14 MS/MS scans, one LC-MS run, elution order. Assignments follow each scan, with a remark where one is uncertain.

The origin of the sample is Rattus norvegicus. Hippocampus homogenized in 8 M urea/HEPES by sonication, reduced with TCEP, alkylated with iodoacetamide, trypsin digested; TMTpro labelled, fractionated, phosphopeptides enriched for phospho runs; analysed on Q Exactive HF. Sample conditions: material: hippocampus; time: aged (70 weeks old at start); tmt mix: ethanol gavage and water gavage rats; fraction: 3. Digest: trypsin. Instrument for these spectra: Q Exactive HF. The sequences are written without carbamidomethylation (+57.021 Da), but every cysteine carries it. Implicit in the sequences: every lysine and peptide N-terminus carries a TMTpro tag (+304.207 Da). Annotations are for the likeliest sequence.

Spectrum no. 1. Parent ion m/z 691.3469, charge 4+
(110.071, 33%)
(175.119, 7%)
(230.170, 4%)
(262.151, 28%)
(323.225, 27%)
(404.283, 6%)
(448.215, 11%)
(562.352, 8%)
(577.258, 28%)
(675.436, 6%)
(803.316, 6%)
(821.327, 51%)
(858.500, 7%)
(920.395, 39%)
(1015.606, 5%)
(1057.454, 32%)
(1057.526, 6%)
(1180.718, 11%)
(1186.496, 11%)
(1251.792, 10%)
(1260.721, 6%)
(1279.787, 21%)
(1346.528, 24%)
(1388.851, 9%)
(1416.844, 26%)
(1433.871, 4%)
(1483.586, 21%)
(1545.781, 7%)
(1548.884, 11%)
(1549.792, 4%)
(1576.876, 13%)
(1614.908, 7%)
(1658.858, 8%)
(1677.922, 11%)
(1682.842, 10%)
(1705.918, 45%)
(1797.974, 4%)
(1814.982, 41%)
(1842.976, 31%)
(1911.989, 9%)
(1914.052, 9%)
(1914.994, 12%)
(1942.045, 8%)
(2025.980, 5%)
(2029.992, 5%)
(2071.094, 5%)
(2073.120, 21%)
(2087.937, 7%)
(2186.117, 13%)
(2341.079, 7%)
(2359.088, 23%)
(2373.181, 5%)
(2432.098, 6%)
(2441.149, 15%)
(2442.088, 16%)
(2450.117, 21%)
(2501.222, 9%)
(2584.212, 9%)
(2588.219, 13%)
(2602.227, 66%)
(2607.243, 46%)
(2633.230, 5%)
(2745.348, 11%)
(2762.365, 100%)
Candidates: no peptide assigned
Neutral mass: 2761.358 Da

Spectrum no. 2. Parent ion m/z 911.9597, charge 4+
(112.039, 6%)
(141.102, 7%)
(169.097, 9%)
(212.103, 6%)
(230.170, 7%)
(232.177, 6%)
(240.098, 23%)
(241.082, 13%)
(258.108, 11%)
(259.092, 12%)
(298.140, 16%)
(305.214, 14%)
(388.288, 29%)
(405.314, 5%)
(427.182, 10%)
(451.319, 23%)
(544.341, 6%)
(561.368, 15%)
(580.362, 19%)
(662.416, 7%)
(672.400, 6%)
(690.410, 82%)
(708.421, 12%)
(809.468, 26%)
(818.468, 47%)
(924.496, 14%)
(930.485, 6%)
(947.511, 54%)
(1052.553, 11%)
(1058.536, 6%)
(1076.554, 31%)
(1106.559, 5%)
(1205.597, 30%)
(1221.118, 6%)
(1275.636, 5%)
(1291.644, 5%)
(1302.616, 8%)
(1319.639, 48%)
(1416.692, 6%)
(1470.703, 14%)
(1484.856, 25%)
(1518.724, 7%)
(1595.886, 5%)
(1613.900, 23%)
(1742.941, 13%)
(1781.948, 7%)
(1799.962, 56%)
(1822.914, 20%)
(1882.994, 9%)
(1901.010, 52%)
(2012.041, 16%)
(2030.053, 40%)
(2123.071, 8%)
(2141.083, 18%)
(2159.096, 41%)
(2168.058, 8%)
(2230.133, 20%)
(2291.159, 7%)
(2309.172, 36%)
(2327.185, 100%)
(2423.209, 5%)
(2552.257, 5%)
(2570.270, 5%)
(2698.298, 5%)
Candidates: unidentified
Neutral mass: 3643.810 Da

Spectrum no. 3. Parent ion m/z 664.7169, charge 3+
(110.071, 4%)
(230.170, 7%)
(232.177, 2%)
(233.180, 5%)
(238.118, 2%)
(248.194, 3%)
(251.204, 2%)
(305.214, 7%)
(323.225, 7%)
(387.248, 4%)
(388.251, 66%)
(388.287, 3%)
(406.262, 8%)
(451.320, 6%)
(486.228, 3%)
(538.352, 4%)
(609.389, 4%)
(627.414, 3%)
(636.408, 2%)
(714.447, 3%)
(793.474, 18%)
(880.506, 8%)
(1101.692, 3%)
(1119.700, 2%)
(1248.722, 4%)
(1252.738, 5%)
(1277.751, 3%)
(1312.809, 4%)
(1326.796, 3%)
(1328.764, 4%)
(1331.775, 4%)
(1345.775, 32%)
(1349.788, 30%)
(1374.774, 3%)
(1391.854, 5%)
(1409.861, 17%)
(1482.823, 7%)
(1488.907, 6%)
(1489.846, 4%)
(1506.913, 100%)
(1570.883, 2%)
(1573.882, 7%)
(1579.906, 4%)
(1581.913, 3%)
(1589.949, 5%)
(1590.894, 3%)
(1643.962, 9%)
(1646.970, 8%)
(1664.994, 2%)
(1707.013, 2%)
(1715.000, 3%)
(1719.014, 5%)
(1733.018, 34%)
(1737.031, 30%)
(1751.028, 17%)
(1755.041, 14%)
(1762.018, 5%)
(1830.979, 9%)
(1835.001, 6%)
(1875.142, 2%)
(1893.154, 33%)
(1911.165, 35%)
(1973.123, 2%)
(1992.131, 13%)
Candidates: no confident match
Neutral mass: 1991.129 Da

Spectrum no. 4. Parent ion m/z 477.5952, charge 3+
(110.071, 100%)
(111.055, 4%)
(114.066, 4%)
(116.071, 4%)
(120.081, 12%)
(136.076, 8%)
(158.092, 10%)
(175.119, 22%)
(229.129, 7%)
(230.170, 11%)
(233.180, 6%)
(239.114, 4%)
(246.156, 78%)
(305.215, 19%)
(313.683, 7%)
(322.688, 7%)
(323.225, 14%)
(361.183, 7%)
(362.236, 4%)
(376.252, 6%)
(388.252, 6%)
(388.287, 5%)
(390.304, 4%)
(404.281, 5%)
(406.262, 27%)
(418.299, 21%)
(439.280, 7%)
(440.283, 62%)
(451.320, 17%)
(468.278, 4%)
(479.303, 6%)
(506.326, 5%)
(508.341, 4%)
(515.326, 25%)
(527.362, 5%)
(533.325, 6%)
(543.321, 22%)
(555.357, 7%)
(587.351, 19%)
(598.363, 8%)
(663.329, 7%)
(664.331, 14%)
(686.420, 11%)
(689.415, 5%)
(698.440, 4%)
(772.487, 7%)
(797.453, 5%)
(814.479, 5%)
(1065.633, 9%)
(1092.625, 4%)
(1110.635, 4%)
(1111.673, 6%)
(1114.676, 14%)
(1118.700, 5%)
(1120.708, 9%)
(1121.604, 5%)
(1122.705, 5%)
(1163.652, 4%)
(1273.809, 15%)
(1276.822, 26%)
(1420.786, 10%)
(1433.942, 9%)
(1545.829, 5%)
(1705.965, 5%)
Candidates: unknown
Neutral mass: 1429.764 Da

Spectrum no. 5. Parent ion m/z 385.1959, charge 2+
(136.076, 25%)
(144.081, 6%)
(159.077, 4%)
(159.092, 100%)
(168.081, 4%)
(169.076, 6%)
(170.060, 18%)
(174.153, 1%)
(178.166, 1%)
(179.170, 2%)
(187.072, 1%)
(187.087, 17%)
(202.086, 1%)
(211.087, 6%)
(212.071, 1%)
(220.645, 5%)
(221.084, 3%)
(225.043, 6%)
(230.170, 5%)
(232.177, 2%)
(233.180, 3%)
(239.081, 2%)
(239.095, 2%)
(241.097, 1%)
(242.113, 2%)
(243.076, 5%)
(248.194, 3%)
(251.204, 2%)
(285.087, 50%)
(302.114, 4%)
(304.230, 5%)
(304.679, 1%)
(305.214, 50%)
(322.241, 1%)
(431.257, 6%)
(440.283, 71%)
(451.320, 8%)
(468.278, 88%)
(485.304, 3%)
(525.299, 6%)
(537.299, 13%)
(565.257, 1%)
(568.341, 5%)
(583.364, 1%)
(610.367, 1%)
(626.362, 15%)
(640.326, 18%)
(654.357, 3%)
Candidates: not identified
Neutral mass: 768.377 Da

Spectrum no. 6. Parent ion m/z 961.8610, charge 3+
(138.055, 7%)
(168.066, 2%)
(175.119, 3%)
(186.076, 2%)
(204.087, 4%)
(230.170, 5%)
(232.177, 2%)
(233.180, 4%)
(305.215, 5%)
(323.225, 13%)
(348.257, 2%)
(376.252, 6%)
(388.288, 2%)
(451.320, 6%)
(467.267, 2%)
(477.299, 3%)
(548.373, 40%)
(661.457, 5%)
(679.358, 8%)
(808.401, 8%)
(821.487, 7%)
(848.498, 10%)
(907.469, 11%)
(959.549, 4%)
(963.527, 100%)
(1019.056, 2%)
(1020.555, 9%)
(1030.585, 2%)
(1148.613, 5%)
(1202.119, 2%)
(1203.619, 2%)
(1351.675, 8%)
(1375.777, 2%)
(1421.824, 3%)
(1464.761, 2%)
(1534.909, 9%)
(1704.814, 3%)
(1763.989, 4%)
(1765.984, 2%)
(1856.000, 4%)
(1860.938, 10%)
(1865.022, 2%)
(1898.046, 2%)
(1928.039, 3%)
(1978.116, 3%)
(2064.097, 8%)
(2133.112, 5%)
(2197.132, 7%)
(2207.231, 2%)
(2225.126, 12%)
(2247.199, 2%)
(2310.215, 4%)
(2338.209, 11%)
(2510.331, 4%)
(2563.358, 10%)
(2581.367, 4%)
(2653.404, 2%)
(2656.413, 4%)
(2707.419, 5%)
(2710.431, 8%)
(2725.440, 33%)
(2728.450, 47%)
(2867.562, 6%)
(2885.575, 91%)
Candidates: none found
Neutral mass: 2882.561 Da

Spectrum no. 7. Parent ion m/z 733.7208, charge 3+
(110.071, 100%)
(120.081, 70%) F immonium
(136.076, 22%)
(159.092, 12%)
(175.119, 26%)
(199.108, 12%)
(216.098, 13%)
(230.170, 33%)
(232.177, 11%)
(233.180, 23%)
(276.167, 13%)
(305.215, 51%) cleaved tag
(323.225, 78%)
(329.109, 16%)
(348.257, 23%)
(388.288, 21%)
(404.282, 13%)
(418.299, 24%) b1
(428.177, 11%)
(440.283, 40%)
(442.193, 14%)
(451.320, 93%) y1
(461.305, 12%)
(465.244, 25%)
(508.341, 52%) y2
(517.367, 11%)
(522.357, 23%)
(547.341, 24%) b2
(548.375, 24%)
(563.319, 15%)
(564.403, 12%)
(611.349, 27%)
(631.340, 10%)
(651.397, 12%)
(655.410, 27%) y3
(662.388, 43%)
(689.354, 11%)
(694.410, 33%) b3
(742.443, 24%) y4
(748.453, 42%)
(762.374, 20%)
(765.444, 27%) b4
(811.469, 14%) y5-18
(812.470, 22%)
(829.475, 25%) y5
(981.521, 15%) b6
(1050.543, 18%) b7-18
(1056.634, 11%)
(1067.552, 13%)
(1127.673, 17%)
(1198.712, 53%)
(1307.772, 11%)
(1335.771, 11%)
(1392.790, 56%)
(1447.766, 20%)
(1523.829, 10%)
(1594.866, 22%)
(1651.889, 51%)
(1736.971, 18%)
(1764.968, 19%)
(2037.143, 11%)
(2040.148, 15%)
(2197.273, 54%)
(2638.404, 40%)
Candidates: {"IEFADTSSSQSSFGK": "99%"}
Molecular formula: C84[13C]14H153N19[15N]4O33; Theoretical neutral mass: 2198.1352 Da; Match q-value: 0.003; Neutral mass: 2198.141 Da; Order not fixed by the main ion series: D5-T6, S7-Q10

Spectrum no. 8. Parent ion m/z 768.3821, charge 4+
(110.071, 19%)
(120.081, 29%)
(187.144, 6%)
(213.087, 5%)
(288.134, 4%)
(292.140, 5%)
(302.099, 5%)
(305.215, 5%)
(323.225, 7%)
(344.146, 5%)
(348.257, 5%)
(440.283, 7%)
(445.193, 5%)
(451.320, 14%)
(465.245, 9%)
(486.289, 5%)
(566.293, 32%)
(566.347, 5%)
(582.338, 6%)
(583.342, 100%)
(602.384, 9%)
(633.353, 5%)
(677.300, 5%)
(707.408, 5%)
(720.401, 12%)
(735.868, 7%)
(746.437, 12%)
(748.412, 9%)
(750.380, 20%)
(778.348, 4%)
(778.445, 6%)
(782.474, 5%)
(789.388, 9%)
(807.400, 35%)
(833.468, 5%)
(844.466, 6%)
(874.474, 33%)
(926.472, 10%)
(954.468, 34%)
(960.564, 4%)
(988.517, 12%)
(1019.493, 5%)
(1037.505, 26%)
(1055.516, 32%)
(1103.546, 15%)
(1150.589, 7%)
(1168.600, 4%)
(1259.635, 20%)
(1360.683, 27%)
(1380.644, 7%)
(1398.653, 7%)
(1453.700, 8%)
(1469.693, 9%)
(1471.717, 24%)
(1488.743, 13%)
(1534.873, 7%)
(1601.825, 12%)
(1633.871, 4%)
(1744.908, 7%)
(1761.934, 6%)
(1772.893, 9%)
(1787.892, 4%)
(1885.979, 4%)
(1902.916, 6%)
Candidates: no reliable match
Neutral mass: 3069.499 Da

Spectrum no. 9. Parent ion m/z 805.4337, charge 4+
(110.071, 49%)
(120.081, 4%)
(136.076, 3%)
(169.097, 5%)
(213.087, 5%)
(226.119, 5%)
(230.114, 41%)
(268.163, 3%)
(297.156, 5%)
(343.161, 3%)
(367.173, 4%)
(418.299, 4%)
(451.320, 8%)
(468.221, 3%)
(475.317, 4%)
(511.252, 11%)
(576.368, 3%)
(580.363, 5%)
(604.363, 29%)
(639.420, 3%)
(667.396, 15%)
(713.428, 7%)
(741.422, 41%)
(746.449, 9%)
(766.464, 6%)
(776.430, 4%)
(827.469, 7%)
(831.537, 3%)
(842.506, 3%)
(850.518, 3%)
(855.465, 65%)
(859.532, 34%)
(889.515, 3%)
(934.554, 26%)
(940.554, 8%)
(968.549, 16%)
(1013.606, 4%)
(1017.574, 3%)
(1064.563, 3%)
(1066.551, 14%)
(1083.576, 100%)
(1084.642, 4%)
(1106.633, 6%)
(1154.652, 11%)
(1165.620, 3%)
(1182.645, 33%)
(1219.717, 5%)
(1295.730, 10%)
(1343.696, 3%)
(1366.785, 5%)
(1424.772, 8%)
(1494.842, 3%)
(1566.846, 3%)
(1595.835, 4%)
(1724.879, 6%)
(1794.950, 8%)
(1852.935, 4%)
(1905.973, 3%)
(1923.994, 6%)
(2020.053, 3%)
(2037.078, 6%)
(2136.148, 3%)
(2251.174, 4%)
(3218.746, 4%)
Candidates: no peptide assigned
Neutral mass: 3217.706 Da

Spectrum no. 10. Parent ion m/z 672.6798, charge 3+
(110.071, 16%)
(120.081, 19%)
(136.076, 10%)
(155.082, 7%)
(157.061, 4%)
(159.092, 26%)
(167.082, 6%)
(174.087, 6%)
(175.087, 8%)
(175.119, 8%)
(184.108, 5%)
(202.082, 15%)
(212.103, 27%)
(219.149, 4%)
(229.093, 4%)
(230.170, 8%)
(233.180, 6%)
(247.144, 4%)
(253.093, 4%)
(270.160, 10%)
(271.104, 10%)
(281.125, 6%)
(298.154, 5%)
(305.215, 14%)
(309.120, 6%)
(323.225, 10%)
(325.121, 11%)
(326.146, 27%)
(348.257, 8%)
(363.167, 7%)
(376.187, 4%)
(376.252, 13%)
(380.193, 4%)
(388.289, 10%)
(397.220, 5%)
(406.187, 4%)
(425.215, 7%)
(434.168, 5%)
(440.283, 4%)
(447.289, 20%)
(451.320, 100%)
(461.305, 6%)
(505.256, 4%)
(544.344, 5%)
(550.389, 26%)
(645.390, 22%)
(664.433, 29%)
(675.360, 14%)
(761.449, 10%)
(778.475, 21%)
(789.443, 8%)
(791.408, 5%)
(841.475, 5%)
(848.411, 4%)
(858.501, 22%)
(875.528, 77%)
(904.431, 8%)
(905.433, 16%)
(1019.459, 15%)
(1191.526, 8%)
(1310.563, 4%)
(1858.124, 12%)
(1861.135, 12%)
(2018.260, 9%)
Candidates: unidentified
Neutral mass: 2015.018 Da

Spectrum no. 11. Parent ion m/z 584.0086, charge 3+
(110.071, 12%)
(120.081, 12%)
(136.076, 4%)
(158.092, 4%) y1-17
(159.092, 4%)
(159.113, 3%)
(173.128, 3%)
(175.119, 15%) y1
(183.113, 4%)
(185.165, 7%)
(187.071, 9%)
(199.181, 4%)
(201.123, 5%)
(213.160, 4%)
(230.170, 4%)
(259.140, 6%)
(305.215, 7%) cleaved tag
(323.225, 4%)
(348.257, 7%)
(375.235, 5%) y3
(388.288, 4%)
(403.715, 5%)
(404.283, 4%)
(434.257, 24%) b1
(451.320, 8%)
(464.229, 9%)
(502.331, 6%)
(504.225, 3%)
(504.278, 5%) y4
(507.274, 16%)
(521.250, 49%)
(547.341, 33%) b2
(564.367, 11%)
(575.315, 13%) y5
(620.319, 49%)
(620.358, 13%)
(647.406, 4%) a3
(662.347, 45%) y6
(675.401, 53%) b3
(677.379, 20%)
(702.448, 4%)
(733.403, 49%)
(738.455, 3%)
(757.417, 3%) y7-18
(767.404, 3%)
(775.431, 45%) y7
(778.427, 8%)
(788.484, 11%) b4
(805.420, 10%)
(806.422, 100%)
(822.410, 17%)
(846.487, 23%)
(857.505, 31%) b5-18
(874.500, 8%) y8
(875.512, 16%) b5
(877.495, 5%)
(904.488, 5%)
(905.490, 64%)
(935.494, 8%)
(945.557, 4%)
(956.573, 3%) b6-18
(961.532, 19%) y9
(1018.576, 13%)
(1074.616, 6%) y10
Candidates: {"ELQLSVLSAESLR selected as M+1": "90%"}
Molecular formula: C70[13C]7H134N18[15N]2O25; Theoretical neutral mass: 1748.0005 Da; Neutral mass: 1749.004 Da (M+1 peak); Order not fixed by the main ion series: S11-L12

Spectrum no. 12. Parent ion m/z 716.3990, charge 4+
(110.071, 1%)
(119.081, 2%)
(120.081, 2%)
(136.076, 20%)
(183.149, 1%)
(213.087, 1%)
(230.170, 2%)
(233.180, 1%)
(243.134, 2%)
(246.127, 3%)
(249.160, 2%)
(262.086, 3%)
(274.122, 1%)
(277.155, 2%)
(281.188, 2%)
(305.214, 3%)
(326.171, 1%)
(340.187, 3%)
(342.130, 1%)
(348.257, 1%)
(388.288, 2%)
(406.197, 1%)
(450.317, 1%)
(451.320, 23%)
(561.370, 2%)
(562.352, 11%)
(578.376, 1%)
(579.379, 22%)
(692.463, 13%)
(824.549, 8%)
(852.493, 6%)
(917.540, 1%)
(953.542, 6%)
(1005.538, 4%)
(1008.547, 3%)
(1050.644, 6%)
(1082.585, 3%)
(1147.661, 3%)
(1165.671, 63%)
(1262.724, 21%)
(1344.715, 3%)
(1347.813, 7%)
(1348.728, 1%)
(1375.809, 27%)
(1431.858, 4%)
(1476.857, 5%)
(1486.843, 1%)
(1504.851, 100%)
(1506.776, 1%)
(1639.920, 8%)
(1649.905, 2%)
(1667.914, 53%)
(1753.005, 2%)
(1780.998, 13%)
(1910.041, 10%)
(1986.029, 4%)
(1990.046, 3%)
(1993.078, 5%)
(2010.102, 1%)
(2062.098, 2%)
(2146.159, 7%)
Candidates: unidentified
Neutral mass: 2861.567 Da

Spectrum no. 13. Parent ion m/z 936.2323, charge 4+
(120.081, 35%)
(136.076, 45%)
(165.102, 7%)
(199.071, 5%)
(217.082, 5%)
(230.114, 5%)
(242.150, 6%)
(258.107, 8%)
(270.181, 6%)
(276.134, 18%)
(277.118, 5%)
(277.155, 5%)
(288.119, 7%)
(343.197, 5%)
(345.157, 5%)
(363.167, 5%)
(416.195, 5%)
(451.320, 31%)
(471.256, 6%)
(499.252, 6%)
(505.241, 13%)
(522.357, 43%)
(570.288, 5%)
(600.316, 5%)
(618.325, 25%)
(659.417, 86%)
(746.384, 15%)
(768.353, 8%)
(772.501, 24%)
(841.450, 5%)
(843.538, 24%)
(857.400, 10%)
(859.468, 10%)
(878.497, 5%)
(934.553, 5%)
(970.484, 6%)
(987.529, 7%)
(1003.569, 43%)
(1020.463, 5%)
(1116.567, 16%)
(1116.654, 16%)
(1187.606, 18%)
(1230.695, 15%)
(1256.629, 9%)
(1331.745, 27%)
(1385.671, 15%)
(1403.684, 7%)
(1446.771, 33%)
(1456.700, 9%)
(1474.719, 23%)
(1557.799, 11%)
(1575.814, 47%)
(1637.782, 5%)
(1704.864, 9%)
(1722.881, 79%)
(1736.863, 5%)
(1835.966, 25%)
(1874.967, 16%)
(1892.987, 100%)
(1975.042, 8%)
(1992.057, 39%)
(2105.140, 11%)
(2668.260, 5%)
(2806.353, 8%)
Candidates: no reliable match
Neutral mass: 3740.900 Da

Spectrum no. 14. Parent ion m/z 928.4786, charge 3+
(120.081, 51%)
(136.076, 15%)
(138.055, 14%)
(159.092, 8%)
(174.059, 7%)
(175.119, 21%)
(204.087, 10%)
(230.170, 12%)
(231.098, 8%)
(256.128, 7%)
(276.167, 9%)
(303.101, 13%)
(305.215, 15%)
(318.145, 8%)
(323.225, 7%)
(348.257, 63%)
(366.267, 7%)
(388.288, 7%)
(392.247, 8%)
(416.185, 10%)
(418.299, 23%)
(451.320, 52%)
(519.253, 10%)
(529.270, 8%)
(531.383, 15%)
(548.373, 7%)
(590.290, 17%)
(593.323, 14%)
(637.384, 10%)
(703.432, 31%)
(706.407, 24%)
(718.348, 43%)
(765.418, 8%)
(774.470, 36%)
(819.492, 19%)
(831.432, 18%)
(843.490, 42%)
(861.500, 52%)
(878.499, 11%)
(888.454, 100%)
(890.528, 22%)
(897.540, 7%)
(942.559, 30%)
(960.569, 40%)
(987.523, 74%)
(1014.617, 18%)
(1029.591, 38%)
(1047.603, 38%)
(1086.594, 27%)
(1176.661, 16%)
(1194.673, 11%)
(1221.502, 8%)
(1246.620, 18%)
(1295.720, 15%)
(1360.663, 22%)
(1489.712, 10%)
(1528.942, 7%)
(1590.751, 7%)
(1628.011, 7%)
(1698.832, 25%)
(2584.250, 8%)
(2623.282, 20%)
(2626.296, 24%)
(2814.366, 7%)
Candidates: unknown
Neutral mass: 2782.414 Da